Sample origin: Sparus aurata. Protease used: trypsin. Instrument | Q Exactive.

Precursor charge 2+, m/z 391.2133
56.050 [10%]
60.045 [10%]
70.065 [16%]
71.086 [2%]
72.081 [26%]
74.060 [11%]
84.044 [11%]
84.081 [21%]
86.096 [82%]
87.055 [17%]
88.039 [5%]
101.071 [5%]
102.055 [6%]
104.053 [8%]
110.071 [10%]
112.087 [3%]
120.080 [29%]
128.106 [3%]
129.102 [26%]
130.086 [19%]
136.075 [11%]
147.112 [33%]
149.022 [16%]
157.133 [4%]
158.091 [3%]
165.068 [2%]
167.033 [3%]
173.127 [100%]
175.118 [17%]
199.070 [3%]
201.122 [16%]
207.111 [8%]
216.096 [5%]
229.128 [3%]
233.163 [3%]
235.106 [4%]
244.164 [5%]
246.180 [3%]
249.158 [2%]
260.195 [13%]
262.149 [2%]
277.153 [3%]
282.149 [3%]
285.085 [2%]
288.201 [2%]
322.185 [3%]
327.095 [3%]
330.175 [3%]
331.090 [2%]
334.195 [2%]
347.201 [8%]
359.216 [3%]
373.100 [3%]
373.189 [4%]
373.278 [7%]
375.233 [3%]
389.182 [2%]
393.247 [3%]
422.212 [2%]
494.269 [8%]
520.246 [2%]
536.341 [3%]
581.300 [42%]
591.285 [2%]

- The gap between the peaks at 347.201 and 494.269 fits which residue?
  Gap 147.068: phenylalanine (F), residue mass 147.068.

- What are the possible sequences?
  SLSFTAR
Confidence in the match: high

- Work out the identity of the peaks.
  a1 at 60.045 | Imm-T at 74.060 | Imm-L/I at 86.096 | Imm-R-NH3 at 112.087 | Imm-F at 120.080 | y1-NH3 at 158.091 | a2 at 173.127 | y1 at 175.118 | b2 at 201.122 | internal-SF-CO at 207.111 | y2-NH3 at 229.128 | internal-SF at 235.106 | y5-H2O 2+ at 282.149 | y3-NH3 at 330.175 | y3 at 347.201 | y4 at 494.269 | y5 at 581.300

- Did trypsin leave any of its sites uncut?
  Zero missed sites.

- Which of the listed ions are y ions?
  y1, y3, y4 and y5.

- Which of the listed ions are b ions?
  b2.